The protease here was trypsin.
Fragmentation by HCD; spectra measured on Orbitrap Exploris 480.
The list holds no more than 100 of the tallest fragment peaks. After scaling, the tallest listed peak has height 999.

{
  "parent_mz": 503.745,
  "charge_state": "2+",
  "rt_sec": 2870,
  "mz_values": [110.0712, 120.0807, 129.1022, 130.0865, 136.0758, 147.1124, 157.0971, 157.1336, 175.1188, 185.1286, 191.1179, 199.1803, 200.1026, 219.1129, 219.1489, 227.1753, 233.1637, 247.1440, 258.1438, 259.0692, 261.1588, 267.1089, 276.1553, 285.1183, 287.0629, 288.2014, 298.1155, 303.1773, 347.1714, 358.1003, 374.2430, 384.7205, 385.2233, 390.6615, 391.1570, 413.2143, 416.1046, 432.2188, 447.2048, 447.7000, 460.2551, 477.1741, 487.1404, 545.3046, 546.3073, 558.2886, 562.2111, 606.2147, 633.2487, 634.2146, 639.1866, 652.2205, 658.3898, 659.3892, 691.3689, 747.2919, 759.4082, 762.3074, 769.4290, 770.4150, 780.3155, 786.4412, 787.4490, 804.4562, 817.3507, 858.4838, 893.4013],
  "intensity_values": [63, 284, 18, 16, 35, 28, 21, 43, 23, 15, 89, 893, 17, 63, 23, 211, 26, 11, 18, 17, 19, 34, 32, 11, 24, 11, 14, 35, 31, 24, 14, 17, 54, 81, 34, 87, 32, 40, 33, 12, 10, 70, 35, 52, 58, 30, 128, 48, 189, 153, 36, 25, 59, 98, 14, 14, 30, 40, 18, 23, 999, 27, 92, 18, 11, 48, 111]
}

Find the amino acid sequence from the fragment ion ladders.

With a charge of 2+, the precursor at m/z 503.745 amounts to 1005.475 Da as a neutral molecule.

y series, read from the C-terminus, starting from water plus a proton (19.018):
y1 147.1124: +128.0946 = K
y2 276.1553: +129.0429 = E
y3 413.2143: +137.0590 = H
y4 562.2111: +148.9968 = C(+45.99)
y5 633.2487: +71.0376 = A
y6 780.3155: +147.0668 = F
y7 893.4013: +113.0858 = L/I
Spacing between the final y ion and MH+: 113.08 = L/I

The b ladder begins at 1.007 (a proton) and is read from the N-terminus:
b2 227.1753: +226.1680 = tentatively L/I + L/I
b3 374.2430: +147.0677 = F

Peptide match LIFAC[+45.9877]HEK; calc. mass 1005.478 Da. These steps cannot tell L from I.

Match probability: 99%
Matched peaks:
147.1124: y1
276.1553: y2
413.2143: y3
562.2111: y4
633.2487: y5
780.3155: y6
390.6615: y6++
893.4013: y7
447.2048: y7++
227.1753: b2
374.2430: b3
129.1022: y1-H2O
130.0865: y1-NH3
258.1438: y2-H2O
762.3074: y6-H2O
199.1803: a2
191.1179: internal FA-CO
219.1129: internal FA
233.1637: internal IF-CO
259.0692: internal C[+45.9877]H-CO
261.1588: internal IF
267.1089: internal HE
287.0629: internal C[+45.9877]H
358.1003: internal AC[+45.9877]H
416.1046: internal C[+45.9877]HE
487.1404: internal AC[+45.9877]HE
110.0712: imm H
120.0807: imm F